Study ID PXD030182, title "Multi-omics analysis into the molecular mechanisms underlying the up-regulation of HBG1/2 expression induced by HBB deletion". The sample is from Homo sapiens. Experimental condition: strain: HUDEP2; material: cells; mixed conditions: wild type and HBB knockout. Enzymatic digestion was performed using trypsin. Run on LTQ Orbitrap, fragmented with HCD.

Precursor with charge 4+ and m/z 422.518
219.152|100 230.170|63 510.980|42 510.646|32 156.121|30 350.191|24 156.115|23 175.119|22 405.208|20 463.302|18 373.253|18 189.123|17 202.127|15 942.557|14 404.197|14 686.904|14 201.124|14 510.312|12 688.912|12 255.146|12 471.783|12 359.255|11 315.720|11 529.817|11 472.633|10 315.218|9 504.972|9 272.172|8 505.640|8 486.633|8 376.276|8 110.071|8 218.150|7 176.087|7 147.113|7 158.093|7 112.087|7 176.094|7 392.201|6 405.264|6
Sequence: [TMT6plex]-SAK[TMT6plex]PSEK[TMT6plex]PR
Assignment confidence: high, 99%
Could also be: none in contention
Modifications: a TMT 6/10/11-plex tag on the N-terminus, a TMT 6/10/11-plex tag on K3 and a TMT 6/10/11-plex tag on K7; Theoretical neutral mass: 1686.0397 Da; Species: Homo sapiens; Measured neutral mass: 1686.043 Da
Annotation:
112.087  immonium R-NH3
158.093  y1-NH3
175.119  y1
230.170  intact tag
255.146  y2-NH3
272.172  y2
315.218  y3²⁺
373.253  b3²⁺
471.783  y6²⁺
472.633  b7³⁺
529.817  b6²⁺
942.557  y6